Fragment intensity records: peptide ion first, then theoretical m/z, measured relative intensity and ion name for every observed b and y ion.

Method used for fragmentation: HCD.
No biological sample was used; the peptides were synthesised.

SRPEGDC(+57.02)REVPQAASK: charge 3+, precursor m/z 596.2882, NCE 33
```
147.113 : 14 <y1>;
234.145 : 29 <y2>;
244.140 : 12 <b2>;
305.182 : 7 <y3>;
376.219 : 4 <y4>;
544.233 : 9 <b9^2>;
573.290 : 100 <y10^2>;
593.767 : 28 <b10^2>;
601.330 : 13 <y6>;
642.284 : 82 <b6>;
642.294 : 82 <b11^2>;
706.323 : 20 <b12^2>;
723.836 : 7 <y13^2>;
741.841 : 30 <b13^2>;
772.362 : 17 <y14^2>;
777.360 : 38 <b14^2>;
820.876 : 18 <b15^2>
```

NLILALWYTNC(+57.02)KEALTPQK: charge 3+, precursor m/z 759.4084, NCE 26
```
147.113 : 1 <y1>;
228.134 : 52 <b2>;
275.171 : 1 <y2>;
341.218 : 58 <b3>;
372.224 : 21 <y3>;
454.302 : 9 <b4>;
473.272 : 7 <y4>;
525.340 : 10 <b5>;
537.784 : 1 <y9^2>;
586.356 : 1 <y5>;
594.806 : 5 <y10^2>;
638.424 : 5 <b6>;
645.330 : 7 <y11^2>;
657.393 : 2 <y6>;
726.861 : 16 <y12^2>;
786.436 : 2 <y7>;
819.901 : 35 <y13^2>;
824.503 : 1 <b7>;
876.443 : 31 <y14^2>;
911.961 : 55 <y15^2>;
914.531 : 1 <y8>;
968.503 : 100 <y16^2>;
1025.046 : 65 <y17^2>;
1074.561 : 1 <y9>;
1188.604 : 2 <y10>;
1289.652 : 3 <y11>;
1452.715 : 4 <y12>
```

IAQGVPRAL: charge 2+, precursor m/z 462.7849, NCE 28
```
132.102 : 1 <y1>;
185.128 : 37 <b2>;
203.139 : 1 <y2>;
228.650 : 21 <y4^2>;
278.184 : 1 <y5^2>;
306.695 : 1 <y6^2>;
313.187 : 13 <b3>;
359.240 : 7 <y3>;
361.719 : 92 <b7^2>;
370.208 : 7 <b4>;
370.724 : 24 <y7^2>;
397.238 : 1 <b8^2>;
406.243 : 7 <y8^2>;
456.293 : 100 <y4>;
469.277 : 2 <b5>;
555.361 : 10 <y5>;
612.383 : 89 <y6>;
722.431 : 2 <b7>;
740.441 : 43 <y7>;
793.468 : 1 <b8>;
811.478 : 29 <y8>
```

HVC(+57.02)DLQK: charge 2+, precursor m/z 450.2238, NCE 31
```
147.113 : 100 <y1>;
237.135 : 56 <b2>;
275.171 : 9 <y2>;
512.192 : 59 <b4>;
625.276 : 41 <b5>;
663.313 : 50 <y5>;
753.335 : 17 <b6>;
762.381 : 52 <y6>
```

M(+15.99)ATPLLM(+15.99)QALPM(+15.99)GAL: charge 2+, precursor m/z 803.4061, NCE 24
```
132.102 : 2 <y1>;
203.139 : 1 <y2>;
219.080 : 9 <b2>;
260.160 : 1 <y3>;
320.127 : 8 <b3>;
407.196 : 2 <y4>;
417.180 : 1 <b4>;
504.249 : 100 <y5>;
530.264 : 4 <b5>;
617.333 : 8 <y6>;
643.348 : 7 <b6>;
688.370 : 2 <y7>;
790.384 : 5 <b7>;
816.428 : 3 <y8>;
918.442 : 3 <b8>;
963.464 : 4 <y9>;
989.479 : 10 <b9>;
1076.548 : 2 <y10>;
1102.563 : 42 <b10>;
1199.616 : 1 <b11>;
1286.685 : 5 <y12>;
1346.652 : 1 <b12>;
1403.673 : 1 <b13>
```

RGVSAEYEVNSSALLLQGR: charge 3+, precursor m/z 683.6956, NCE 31
```
175.119 : 15 <y1>;
232.140 : 19 <y2>;
360.199 : 29 <y3>;
382.190 : 3 <b7^2>;
446.712 : 16 <b8^2>;
471.267 : 4 <b5>;
473.283 : 59 <y4>;
496.246 : 9 <b9^2>;
553.267 : 8 <b10^2>;
586.367 : 57 <y5>;
596.783 : 13 <b11^2>;
600.310 : 50 <b6>;
675.818 : 3 <b13^2>;
699.451 : 57 <y6>;
763.373 : 32 <b7>;
770.488 : 41 <y7>;
789.910 : 39 <y14^2>;
857.520 : 31 <y8>;
892.416 : 100 <b8>;
944.552 : 28 <y9>;
946.989 : 32 <y18^2>;
991.484 : 34 <b9>;
1058.595 : 34 <y10>;
1105.527 : 10 <b10>;
1350.628 : 7 <b13>
```

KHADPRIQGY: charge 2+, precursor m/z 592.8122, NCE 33
```
182.081 : 2 <y1>;
239.103 : 1 <y2>;
266.161 : 6 <b2>;
337.198 : 2 <b3>;
367.161 : 1 <y3>;
452.225 : 11 <b4>;
473.764 : 1 <b8^2>;
502.275 : 1 <b9^2>;
528.765 : 47 <y9^2>;
733.399 : 100 <y6>;
848.426 : 5 <y7>;
919.463 : 14 <y8>;
1056.522 : 5 <y9>
```

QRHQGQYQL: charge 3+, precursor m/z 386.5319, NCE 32
```
132.102 : 34 <y1>;
275.646 : 16 <b4^2>;
285.167 : 14 <b2>;
304.157 : 52 <b5^2>;
368.186 : 100 <b6^2>;
422.226 : 32 <b3>;
423.224 : 5 <y3>;
449.718 : 22 <b7^2>;
513.747 : 2 <b8^2>;
550.284 : 12 <b4>;
551.282 : 4 <y4>;
607.306 : 39 <b5>;
608.304 : 9 <y5>;
735.365 : 43 <b6>;
736.362 : 16 <y6>;
898.428 : 4 <b7>
```

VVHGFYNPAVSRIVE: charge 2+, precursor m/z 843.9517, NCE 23
```
148.060 : 4 <y1>;
336.203 : 22 <b3>;
393.224 : 7 <b4>;
540.293 : 14 <b5>;
603.346 : 6 <y5>;
703.356 : 11 <b6>;
720.891 : 13 <b13^2>;
744.883 : 100 <y13^2>;
770.425 : 33 <b14^2>;
794.418 : 7 <y14^2>;
817.399 : 12 <b7>;
870.504 : 18 <y8>;
984.547 : 9 <y9>;
1084.557 : 8 <b10>;
1147.611 : 12 <y10>;
1294.679 : 4 <y11>;
1351.700 : 20 <y12>
```

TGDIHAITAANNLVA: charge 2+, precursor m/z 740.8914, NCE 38
```
159.076 : 10 <b2>;
189.123 : 23 <y2>;
274.103 : 34 <b3>;
405.211 : 10 <b8^2>;
440.730 : 15 <b9^2>;
476.248 : 7 <b10^2>;
524.246 : 43 <b5>;
533.270 : 16 <b11^2>;
590.291 : 24 <b12^2>;
595.283 : 100 <b6>;
708.367 : 83 <b7>;
809.415 : 40 <b8>;
880.452 : 56 <b9>;
951.489 : 66 <b10>;
1065.532 : 50 <b11>;
1179.575 : 36 <b12>
```

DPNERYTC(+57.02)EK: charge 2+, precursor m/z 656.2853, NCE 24
```
147.113 : 2 <y1>;
213.087 : 1 <b2>;
276.155 : 1 <y2>;
327.130 : 1 <b3>;
436.186 : 1 <y3>;
456.173 : 1 <b4>;
537.234 : 1 <y4>;
550.245 : 2 <y8^2>;
583.233 : 1 <b9^2>;
598.772 : 100 <y9^2>;
612.274 : 1 <b5>;
700.297 : 1 <y5>;
775.337 : 1 <b6>;
856.398 : 1 <y6>;
876.385 : 1 <b7>;
985.441 : 1 <y7>;
1036.415 : 1 <b8>;
1099.484 : 1 <y8>;
1165.458 : 2 <b9>
```

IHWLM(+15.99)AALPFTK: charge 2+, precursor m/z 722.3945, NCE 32
```
147.113 : 8 <y1>;
248.160 : 23 <y2>;
251.150 : 100 <b2>;
384.697 : 1 <b6^2>;
395.229 : 5 <y3>;
420.215 : 3 <b7^2>;
437.230 : 47 <b3>;
476.757 : 1 <b8^2>;
492.282 : 82 <y4>;
525.284 : 3 <b9^2>;
550.314 : 6 <b4>;
597.323 : 1 <y10^2>;
605.366 : 11 <y5>;
665.852 : 27 <y11^2>;
676.403 : 6 <y6>;
697.349 : 4 <b5>;
747.440 : 11 <y7>;
768.386 : 5 <b6>;
839.423 : 19 <b7>;
894.475 : 10 <y8>;
952.507 : 13 <b8>;
1007.559 : 14 <y9>;
1193.639 : 26 <y10>;
1196.629 : 1 <b10>
```